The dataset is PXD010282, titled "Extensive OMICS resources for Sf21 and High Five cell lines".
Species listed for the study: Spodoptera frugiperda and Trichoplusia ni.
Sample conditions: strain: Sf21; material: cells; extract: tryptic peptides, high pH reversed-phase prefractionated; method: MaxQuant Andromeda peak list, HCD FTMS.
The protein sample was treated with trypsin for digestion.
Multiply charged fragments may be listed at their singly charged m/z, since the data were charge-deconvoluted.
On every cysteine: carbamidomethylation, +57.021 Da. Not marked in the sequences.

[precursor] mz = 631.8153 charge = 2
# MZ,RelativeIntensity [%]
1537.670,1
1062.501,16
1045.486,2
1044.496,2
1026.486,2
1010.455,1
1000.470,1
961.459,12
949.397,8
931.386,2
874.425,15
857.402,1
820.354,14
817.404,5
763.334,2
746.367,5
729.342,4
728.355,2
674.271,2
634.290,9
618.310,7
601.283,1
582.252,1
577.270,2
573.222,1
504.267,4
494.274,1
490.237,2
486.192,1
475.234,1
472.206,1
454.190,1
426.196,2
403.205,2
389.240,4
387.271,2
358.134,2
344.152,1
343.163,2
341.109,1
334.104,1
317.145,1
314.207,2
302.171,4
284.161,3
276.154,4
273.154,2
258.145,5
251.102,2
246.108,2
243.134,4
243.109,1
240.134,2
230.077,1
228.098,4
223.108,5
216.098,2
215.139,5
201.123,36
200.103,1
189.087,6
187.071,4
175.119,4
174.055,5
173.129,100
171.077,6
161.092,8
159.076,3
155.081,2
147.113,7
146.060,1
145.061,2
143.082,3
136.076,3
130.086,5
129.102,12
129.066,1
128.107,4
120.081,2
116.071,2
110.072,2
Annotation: int GA = 129.066; y1-H2O = 129.102; y1-NH3 = 130.086; int SG = 145.061; y1 = 147.113; int TS-CO = 161.092; int TS-H2O = 171.077; a2 = 173.129; int TS = 189.087; int AQ = 200.103; b2 = 201.123; int IT = 215.139; int SGA = 216.098; int TSG-H2O = 228.098; int ND = 230.077; int QN = 243.109; int LE = 243.134; int TSG = 246.108; y2-H2O = 258.145; y2 = 276.154; b3-H2O = 284.161; b3 = 302.171; int TSGA = 317.145; int NDL = 343.163; int QND = 358.134; y3 = 389.240; int NDLE = 472.206; y4 = 504.267; y5-NH3 = 601.283; y5 = 618.310; y6-H2O = 728.355; y6-NH3 = 729.342; y6 = 746.367; y7 = 817.404; y8-NH3 = 857.402; y8 = 874.425; y9 = 961.459; y10-H2O = 1044.496; y10-NH3 = 1045.486; y10 = 1062.501
Ranking:
- SITSGAQNDLEK, confident, 99%
Modified residues: none
Chemical formula: C51H87N15O22
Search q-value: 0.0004
Observed mass: 1261.616 Da
Order not fixed by the main ion series: S1-I2